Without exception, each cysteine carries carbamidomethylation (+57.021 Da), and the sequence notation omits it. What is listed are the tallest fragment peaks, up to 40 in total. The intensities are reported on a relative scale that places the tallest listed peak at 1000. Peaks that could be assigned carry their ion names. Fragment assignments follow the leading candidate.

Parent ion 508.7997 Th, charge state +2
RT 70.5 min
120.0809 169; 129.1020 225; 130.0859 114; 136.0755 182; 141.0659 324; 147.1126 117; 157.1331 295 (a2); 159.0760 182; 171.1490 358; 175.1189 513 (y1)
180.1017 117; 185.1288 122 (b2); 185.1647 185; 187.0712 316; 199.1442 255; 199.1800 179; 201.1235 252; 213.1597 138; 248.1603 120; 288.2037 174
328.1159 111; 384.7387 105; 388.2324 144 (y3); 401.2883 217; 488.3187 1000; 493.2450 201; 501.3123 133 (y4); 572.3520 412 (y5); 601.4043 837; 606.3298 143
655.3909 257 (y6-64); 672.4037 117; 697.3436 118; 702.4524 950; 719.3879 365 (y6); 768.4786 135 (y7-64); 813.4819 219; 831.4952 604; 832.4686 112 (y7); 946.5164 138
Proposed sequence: ALIM[Oxidation]AIVNR
Est. probability: 99%
Intensity explained: 23%
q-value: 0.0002
Organism: Mycobacterium tuberculosis
Neutral mass: 1015.585 Da
Residues whose order the peaks leave open: A1-L2, V7-N8

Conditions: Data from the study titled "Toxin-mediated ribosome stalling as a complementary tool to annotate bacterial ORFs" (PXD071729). The origin of the sample is Mycobacterium tuberculosis H37Rv. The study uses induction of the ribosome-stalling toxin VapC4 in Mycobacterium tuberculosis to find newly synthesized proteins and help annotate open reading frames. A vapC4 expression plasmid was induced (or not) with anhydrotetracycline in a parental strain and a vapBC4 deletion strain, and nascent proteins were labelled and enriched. Digestion of the proteins employed trypsin. What were the spectra measured on? Orbitrap Eclipse.